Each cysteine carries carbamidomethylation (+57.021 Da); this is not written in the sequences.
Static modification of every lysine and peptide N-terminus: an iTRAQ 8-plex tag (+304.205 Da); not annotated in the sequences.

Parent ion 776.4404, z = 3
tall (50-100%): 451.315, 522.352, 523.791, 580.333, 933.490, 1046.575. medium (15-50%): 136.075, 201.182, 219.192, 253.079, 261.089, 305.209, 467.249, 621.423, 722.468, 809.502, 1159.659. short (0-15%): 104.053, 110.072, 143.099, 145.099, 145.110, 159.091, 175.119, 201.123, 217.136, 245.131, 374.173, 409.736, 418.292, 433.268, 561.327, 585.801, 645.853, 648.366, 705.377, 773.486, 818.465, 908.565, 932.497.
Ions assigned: {"104.053": "immonium M", "201.123": "int(TV)", "217.136": "int(LM-28)", "245.131": "int(LM)", "261.089": "int(ME)", "305.209": "tag ion", "374.173": "int(LME)", "433.268": "b2", "451.315": "y1", "522.352": "y2", "561.327": "b4", "621.423": "y3", "648.366": "b5", "705.377": "b6", "722.468": "y4", "809.502": "y5", "818.465": "b7", "908.565": "y6", "933.490": "b8", "1046.575": "b9", "1159.659": "b10"}
Call: GAGASGLDILMEVSTVAK, 99%
Modifications: only the fixed ones; Precursor error: -1.5 ppm; Intensity explained: 60%; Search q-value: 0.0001; Termini: one end was not made by the enzyme; Order not fixed by the main ion series: G1-A2, G3-A4, M11-E12

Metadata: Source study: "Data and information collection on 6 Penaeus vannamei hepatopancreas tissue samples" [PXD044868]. Sample: Penaeus vannamei. Experimental condition: material: hepatopancreas; treatment: white spot syndrome virus infection; time: 12 h post infection. Digestion: trypsin. Tandem mass spectra were obtained on Q Exactive HF.